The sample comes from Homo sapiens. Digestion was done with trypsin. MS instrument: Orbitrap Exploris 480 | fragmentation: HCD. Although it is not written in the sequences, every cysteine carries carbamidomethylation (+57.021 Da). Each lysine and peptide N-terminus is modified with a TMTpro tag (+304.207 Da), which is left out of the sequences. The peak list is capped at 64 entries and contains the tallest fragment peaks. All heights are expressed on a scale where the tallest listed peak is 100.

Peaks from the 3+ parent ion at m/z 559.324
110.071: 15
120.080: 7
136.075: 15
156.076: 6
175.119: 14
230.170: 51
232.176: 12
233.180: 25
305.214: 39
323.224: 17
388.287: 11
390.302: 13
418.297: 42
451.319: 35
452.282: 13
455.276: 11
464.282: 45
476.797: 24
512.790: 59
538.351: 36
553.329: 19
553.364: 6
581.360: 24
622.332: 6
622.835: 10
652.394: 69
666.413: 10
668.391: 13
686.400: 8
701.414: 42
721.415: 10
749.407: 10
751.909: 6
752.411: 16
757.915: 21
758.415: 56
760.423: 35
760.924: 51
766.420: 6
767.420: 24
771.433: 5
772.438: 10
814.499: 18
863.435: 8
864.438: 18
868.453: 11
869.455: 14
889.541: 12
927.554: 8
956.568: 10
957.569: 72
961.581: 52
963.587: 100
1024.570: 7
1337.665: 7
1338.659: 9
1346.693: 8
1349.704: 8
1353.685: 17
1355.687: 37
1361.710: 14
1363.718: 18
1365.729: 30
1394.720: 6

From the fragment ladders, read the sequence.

The precursor at m/z 559.324, charge 3+, has a neutral mass of 1674.950 Da.

Take water plus a proton (19.018) as the start and read the y series from the C-terminus:
y1 451.319: +432.301 = K(+304.21)
y2 538.351: +87.032 = S
y3 652.394: +114.043 = N
y4 767.420: +115.026 = D
Subtract the last y ion from the whole peptide (MH+): 908.54 = unidentified residues

Reading from the N-terminal end, the b series starts at a proton (1.007):
b1 452.282: +451.275 = F with the terminal +304.21
b2 553.329: +101.047 = T
b3 666.413: +113.084 = L/I
b? 1024.570: +358.157 = unidentified residues
Last b -> MH+ - H2O (whole peptide): 633.38 = unidentified residues

From b 666.413, y 767.420 and the neutral mass: 243.13 = possibly R + S

Partial sequence: FTL(243.13 Da)DNSK. I and L are not distinguished.

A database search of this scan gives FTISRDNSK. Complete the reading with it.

243.13 Da is SR, whose residues add up to 243.133.
Calculated mass 1674.955 Da; observed 1674.950 Da.

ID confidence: 0.99
Annotated peaks:
  652.394 y(3)
  512.790 b(6)^2
  305.214 cleaved tag
  538.351 y(2)
  451.319 y(1)
  767.420 y(4)
  553.329 b(2)
  452.282 b(1)
  455.276 b(5)^2
  749.407 y(4)-H2O
  666.413 b(3)
  120.080 immonium F
  1024.570 b(6)